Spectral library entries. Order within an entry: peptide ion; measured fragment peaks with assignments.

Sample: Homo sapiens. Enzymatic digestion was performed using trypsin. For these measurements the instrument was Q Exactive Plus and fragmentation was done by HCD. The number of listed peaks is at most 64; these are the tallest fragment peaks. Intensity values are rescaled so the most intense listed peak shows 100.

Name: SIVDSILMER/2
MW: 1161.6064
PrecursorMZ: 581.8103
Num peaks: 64
110.071 11
120.081 34
129.102 37
130.086 10
136.076 15
143.119 7
147.113 18
169.133 18
173.128 100 a2
175.119 10 y1
183.149 8
185.165 7
187.109 6
197.128 11
201.123 57 b2
211.145 6
215.102 5
215.141 8
219.150 6
233.165 13
246.181 24
247.145 11
261.159 8
300.155 5
328.187 6 internal-IVD
339.203 6
360.227 7
361.209 17
371.234 5
376.684 6
385.197 7
385.688 5
390.681 14
399.193 19
408.197 9
435.203 10 y3
441.738 6
460.280 18
461.239 5
475.255 12
482.228 5
535.259 6
548.288 20 y4
573.359 18
574.328 13
618.348 6
661.376 11 y5
697.316 5
714.349 15
720.429 49
724.355 5
724.863 8
748.400 38 y6
773.889 11
787.410 6
797.386 16
798.370 6
815.384 26
819.500 36
838.459 5
863.430 63 y7
928.479 18
932.576 11
962.497 84 y8
Match confidence: almost certain, 99%

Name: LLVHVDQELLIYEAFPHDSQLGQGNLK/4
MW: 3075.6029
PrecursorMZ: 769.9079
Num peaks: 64
120.081 23 imm(F)
120.608 8
129.102 13 y1-H2O
136.076 59 imm(Y)
187.108 10 internal-VD-CO
199.180 35 a2
215.103 12 internal-VD
227.175 21 b2
249.127 8
249.158 16 internal-IY-CO
265.118 11 internal-YE-CO
277.156 14 internal-IY
293.114 28 internal-YE
364.151 24 internal-YEA
406.192 10
428.279 9
431.260 12 y4
467.751 24 b8^2
468.259 13
510.293 12
510.802 10
524.295 28 b9^2
559.312 12 y5
580.838 12 b10^2
581.332 10
598.807 26 y11^2
599.306 29 y6-NH3
616.345 21 y6
617.339 12
624.317 10
630.358 12
638.834 8
647.329 97 y12^2
714.368 8
720.867 32 y13^2
752.466 19
753.451 47
756.378 35 y14^2
756.889 41
805.458 11 b7
812.390 12 y15-NH3^2
820.900 47 y15^2
821.404 53 y15^2+i
821.916 16
822.430 9
846.421 13
890.375 9
893.940 9 y16-NH3^2
902.440 99 y16^2
933.462 36
934.495 96 b8
944.515 14 y9
946.994 12
958.975 53 y17^2
1015.524 19 y18^2
1046.539 9
1047.580 100 b9
1059.551 22 y10
1160.668 64 b10
1196.610 11 y11
1276.654 10
1293.660 54 y12
1295.645 10
1312.688 16
Match confidence: almost certain, 99%

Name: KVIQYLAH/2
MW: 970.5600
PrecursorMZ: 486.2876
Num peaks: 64
110.071 32 imm(H)
120.081 7
129.102 100
130.087 7
136.076 38 imm(Y)
141.066 7
147.113 10
156.077 55 y1
157.133 4
158.093 4
169.061 10
175.120 8
183.149 8
186.088 20
197.165 4
199.180 5
201.124 3
207.112 12
210.160 4 b2-H2O
211.144 4 b2-NH3
227.114 20 y2
227.177 4
228.172 7 b2
232.055 4
235.107 5
242.150 7
244.094 4
260.197 6
298.103 4
298.141 9
305.184 4
315.129 8
331.235 5
340.202 5 y3
341.213 5
351.167 3
369.179 9
380.142 6
405.214 9 internal-IQY
476.252 4 internal-QYLA
477.777 6 prec-NH3^2
478.272 5
503.262 11 y4
504.275 4
518.298 3 internal-IQYL
527.228 4
557.330 36
589.329 6
614.297 6 y5-NH3
631.322 9 y5
632.310 4
656.400 8
675.372 4
735.365 4
736.379 8
744.405 30 y6
747.326 17
785.439 10
788.457 5
806.406 4
807.407 7
816.496 6 b7
843.470 12 y7
860.413 6
Match confidence: almost certain, 99%

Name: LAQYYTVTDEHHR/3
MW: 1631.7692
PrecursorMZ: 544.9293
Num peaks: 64
110.071 31 imm(H)
120.081 23
129.102 100
130.086 10
136.076 47 imm(Y)
143.118 9
147.113 19
157.133 27 a2
159.113 35
173.129 56
175.119 20 y1
185.129 16 b2
187.108 14
187.144 16
200.103 19
201.123 32
204.135 11
215.139 20
217.135 9
233.165 12
243.135 10
244.166 11
245.128 11
247.108 10
256.130 13
299.140 13
302.171 13 internal-TVT
304.161 9
397.681 12 y6^2
447.213 8 y7^2
475.262 9
477.554 9
492.594 9
497.740 9 y8^2
516.282 9
523.289 9
528.268 8
536.249 9
542.321 8
561.315 8
571.308 14
579.272 10 y9^2
603.141 9
605.249 45
612.341 13
621.302 8 b5-H2O
627.323 10
660.798 11 y10^2
677.325 40
693.311 9 y5
704.322 39
715.818 9 y11-H2O^2
716.323 14 y11-NH3^2
790.410 13
794.353 28 y6
817.405 12
828.407 15
846.433 8
891.450 42
893.425 18 y7
904.443 52
907.415 10
994.461 15 y8
1157.534 12 y9
Match confidence: almost certain, 99%

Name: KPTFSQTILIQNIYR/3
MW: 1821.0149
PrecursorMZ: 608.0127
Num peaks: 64
120.081 69 imm(F)
129.102 30
136.075 13 imm(Y)
147.113 12
175.119 28 y1
185.165 94
199.180 12
201.122 8
213.160 25
215.138 13
219.113 11
235.108 38
242.152 9
249.124 20
251.102 8
259.140 19
263.102 16
276.668 7
277.117 26
305.183 13
328.186 13
329.185 9
338.182 13 y2
387.204 11
390.183 12
477.233 12
521.258 14
536.285 9
551.330 64
552.332 95
561.313 7
563.309 8
565.307 25 y4
575.322 9
589.315 9
590.294 13
610.291 15
636.281 10
676.361 10
689.354 7 b6
693.365 64 y5
695.358 10
722.444 9
723.385 11
749.365 15
772.396 16 b7-H2O
790.409 40 b7
791.403 12
797.366 11
806.432 63
807.421 17
823.490 18
824.486 19
885.459 16
886.444 23
903.491 24 b8
919.531 53 y7
937.576 15
953.457 26
1000.461 17
1001.466 100
1016.579 16 b9
1070.225 10
1100.520 13
Match confidence: almost certain, 99%

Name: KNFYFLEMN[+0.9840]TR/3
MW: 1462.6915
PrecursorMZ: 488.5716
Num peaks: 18
120.081 46 imm(F)
129.102 11
136.076 22 imm(Y)
136.529 9
147.112 9
175.119 12 y1
276.167 100 y2
277.165 10
324.104 12
391.194 41 y3
522.232 52 y4
553.278 24 b4
651.279 32 y5
700.345 40 b5
813.429 17 b6
865.369 10
877.450 30
1506.869 10
Match confidence: almost certain, 99%